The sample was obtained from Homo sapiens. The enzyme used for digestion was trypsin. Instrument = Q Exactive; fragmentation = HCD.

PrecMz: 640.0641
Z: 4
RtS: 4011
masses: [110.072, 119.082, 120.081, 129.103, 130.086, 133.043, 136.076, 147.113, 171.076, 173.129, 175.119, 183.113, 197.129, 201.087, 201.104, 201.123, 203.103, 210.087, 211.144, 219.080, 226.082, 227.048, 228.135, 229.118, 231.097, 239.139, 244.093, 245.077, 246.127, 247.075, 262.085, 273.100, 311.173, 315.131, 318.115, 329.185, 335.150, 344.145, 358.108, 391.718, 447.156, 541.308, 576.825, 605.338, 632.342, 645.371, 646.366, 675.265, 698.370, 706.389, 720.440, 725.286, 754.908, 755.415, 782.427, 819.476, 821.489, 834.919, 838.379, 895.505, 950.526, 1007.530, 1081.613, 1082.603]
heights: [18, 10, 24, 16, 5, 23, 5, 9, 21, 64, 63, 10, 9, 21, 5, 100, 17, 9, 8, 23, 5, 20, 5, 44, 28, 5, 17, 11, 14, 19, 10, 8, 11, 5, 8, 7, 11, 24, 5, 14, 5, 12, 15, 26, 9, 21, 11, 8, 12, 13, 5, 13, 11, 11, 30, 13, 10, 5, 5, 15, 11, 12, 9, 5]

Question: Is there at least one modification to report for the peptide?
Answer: Yes - carbamidomethylation on C9.

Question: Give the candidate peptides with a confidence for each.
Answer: VEDMAELTC[+57.0215]LNEASVLHNLKDR
Confidence in the match: high

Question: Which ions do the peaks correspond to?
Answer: a2 = 201.12, y1 = 175.12, b2 = 229.12, y6 = 782.43, b3 = 344.15, imm C(cam) = 133.04, internal-DM-CO = 219.08, y5 = 645.37, internal-AE = 201.09, internal-DM = 247.08, imm H = 110.07, internal-NE = 244.09, y10++ = 576.83, y7 = 895.51, y6++ = 391.72, y12++ = 698.37, y9++ = 541.31, y13++ isotope = 755.42, internal-ED = 245.08, y13++ = 754.91, internal-TC[+57.0215] = 262.09, y9 = 1081.61, y11-H2O++ = 632.34, b6 = 675.27, internal-NE-H2O = 226.08, internal-LN = 228.14, y14++ = 834.92, internal-EDMA = 447.16, internal-NEA = 315.13

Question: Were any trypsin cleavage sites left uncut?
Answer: 1: after K20.

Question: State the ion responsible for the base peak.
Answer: What appears at m/z 201.123 is a2, namely the first 2 residues (VE), charge 1+, minus CO.

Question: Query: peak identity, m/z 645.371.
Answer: The signal at m/z 645.371 is annotated y5: the last 5 residues (NLKDR), charge 1+.

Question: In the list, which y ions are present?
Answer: y1, y5, y6, y7, y9, y10, y12, y13 and y14.